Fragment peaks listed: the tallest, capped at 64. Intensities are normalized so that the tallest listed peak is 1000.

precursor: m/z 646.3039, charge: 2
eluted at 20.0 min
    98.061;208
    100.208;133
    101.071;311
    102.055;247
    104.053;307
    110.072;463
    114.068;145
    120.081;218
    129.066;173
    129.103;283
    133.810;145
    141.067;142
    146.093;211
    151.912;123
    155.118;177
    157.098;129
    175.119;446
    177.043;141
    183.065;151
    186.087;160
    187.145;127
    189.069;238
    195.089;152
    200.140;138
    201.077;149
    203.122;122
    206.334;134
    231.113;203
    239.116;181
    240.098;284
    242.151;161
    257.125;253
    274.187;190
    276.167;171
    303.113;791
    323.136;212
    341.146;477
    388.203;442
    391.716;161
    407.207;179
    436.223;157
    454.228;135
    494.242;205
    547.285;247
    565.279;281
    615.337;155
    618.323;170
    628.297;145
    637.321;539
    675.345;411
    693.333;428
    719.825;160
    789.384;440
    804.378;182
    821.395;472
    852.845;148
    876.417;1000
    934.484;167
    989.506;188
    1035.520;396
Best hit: MGNISNGASGEVR (99%)
Molecular formula: C50H86N18O20S; Precursor error: -4.2 ppm; Intensity explained: 31%; Precursor neutral mass: 1290.593 Da
What each peak is:
  102.055 imm. E
  104.053 imm. M
  175.119 y1
  189.069 b2
  274.187 y2
  303.113 b3
  547.285 y5
  618.323 y6
  675.345 y7
  789.384 y8
  876.417 y9
  989.506 y10

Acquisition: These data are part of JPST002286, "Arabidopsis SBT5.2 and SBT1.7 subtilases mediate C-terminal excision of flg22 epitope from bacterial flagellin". The protease here was trypsin. Instrument = Q Exactive; fragmentation = HCD.